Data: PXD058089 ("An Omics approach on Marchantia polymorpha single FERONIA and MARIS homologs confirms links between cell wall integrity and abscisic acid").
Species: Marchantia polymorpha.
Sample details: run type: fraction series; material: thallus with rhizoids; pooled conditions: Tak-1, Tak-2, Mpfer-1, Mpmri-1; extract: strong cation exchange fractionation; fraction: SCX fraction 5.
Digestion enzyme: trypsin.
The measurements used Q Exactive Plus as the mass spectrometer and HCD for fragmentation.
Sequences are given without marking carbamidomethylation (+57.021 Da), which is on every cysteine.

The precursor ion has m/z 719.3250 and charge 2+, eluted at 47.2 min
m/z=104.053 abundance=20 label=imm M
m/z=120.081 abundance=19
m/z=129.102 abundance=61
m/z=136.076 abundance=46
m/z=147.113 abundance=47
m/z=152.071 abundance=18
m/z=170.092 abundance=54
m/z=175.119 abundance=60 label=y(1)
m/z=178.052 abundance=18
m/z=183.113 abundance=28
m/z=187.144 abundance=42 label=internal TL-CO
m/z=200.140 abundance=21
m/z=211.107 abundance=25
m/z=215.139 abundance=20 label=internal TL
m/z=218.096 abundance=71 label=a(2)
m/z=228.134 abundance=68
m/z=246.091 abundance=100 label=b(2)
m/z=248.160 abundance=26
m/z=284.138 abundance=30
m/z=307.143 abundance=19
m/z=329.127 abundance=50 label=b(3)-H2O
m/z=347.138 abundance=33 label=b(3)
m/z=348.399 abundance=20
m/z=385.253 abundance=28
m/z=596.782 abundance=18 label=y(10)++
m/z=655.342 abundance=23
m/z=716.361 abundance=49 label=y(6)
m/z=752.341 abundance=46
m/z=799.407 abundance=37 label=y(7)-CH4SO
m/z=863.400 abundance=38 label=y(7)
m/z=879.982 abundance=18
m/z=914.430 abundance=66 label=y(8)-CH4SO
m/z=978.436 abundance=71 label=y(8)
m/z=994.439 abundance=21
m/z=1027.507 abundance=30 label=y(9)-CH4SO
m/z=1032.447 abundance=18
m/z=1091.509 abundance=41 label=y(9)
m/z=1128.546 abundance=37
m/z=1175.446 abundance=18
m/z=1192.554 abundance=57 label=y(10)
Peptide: NMTLDM(ox)GNEIQR
Confidence: 99%
Other candidates: none
Mass error: -2.3 ppm | Bond coverage: 6 of 11 | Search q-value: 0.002 | Observed mass: 1436.635 Da